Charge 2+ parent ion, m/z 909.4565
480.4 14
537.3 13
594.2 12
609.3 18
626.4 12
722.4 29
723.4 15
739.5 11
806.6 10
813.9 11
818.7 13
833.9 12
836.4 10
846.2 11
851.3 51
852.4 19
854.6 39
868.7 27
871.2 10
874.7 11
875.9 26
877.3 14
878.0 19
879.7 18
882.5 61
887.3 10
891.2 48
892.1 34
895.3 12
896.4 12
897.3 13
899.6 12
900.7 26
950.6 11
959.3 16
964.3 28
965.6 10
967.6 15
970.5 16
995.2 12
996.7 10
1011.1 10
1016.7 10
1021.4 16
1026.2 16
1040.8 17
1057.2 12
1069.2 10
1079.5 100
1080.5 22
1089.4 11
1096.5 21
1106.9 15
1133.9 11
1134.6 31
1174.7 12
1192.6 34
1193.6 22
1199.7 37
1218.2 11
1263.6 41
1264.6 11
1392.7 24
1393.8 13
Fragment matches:
| m/z | ion |
|---|---|
| 480.4 | y3 +WM[+15.9949]K |
| 594.2 | y4 +N |
| 722.4 | y5 +Q |
| 851.3 | y6 +E |
| 964.3 | y7 +I |
| 1079.5 | y8 +D |
| 1192.6 | y9 +I |
| 1263.6 | y10 +A |
| 1392.7 | y11 +E |
| 626.4 | b6 |
| 739.5 | b7 +I |
| 854.6 | b8 +D |
| 967.6 | b9 +I |
| 1096.5 | b10 +E |
| 537.3 | b5-H2O |
| 609.3 | b6-NH3 |
| 950.6 | b9-NH3 |
| 836.4 | b8-H2O or y14-H2O++ |
| 900.7 | p-H2O++ |
| 723.4 | y5 M+1 |
| 852.4 | y6 M+1 |
| 1080.5 | y8 M+1 |
| 1193.6 | y9 M+1 |
| 1264.6 | y10 M+1 |
| 1393.8 | y11 M+1 |
Sequence: QLALEAIDIEQNWM[+15.9949]K, probability 99%
Modifications: oxidation on M14
Monoisotopic mass: 1816.9029 Da
Cleavages seen: 9 of 14
Measured neutral mass: 1816.898 Da
Residues whose order the peaks leave open: Q1-L4, W13-K15

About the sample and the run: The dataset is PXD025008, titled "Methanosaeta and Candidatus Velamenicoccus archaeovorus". Metaproteomics of a methanogenic limonene-degrading enrichment culture containing Methanosaeta and the Omnitrophica (OP3) epibiont Candidatus Velamenicoccus archaeovorus, to study its predatory metabolism. Two replicate cultures were split by differential centrifugation into three cell fractions (10kS cells, 100S aggregates, 100S cells), each separated by SDS-PAGE into 10 gel slices. Sample details: run type: fraction series; organism: Methanosaeta and Candidatus Velamenicoccus archaeovorus (enrichment culture); material: cells; medium: methanogenic medium with limonene as carbon source; extract: 10 000 S pellet (10kS cells); fraction: gel slice 01. Proteolysis was carried out with trypsin. MS/MS on LTQ Orbitrap Velos, fragmentation by CID. Fragments were measured at unit resolution, so match them within 0.5 m/z.